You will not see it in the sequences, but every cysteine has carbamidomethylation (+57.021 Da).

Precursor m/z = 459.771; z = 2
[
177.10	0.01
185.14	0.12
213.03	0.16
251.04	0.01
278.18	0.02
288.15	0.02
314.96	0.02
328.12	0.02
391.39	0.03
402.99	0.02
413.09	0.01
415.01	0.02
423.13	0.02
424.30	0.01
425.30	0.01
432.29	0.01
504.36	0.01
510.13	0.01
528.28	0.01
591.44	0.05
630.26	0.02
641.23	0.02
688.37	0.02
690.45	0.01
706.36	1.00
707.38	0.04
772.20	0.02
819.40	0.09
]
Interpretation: VLDSILMK (99%)
Modifications: none; Theoretical neutral mass: 917.5256 Da; Matched intensity: 85%; Backbone bonds with an ion: 6 of 7; Source protein: Signal transduction histidine-protein kinase/phosphatase DegS (degS, P13799); Residues: 10-17
Annotation: 706.36 [y6] | 213.03 [b2] | 185.14 [a2] | 819.40 [y7] | 591.44 [y5] | 707.38 [y6 iso1] | 391.39 [y3] | 641.23 [b6] | 328.12 [b3] | 772.20 [b7]

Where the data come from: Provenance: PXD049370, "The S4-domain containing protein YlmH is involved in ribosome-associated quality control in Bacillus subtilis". Origin (species): Bacillus subtilis subsp. subtilis str. 168. Conditions of this sample: strain: 168; material: cells; medium: LB; extract: anti-FLAG affinity pull-down, in-gel tryptic digest. The sample was digested using trypsin. Instrument for these spectra: Q Exactive Plus. MS2 resolution: low (0.5 m/z tolerance).